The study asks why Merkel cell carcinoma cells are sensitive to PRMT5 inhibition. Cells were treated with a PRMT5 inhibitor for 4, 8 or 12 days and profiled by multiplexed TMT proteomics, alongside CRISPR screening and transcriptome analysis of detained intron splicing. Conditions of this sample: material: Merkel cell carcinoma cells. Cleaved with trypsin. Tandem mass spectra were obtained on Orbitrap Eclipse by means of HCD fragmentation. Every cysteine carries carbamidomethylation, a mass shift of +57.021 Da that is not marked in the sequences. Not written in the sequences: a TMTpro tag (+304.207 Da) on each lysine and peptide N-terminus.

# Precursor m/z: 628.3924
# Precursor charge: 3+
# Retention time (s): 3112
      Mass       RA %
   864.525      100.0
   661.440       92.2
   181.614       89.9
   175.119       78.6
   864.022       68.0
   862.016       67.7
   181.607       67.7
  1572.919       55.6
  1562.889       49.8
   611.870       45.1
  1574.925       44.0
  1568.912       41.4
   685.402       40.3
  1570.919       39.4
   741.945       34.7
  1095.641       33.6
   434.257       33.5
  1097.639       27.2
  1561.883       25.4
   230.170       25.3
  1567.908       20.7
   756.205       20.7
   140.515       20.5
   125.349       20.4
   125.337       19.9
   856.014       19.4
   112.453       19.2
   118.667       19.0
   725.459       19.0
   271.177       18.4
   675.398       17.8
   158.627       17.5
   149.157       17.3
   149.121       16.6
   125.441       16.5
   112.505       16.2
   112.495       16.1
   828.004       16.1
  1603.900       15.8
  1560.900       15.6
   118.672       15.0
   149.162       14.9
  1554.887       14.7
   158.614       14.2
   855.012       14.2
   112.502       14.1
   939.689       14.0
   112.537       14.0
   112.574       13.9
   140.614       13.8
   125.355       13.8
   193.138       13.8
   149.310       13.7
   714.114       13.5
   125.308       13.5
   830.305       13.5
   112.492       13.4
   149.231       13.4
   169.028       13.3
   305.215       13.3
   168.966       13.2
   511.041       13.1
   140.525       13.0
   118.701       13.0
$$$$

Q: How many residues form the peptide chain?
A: 10 residues.

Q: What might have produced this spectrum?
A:
1) EIQKDFLLLR 98%

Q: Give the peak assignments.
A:
  175.12 y(1)
  271.18 y(2)-NH3
  305.22 cleaved tag
  434.26 b(1)
  611.87 b(5) 2+
  661.44 y(5)
  675.40 b(3)
  685.40 b(6) 2+
  725.46 y(9) 2+
  741.95 b(7) 2+

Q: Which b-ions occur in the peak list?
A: b1, b3, b5, b6 and b7.

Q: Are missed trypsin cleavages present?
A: 1, located after K4.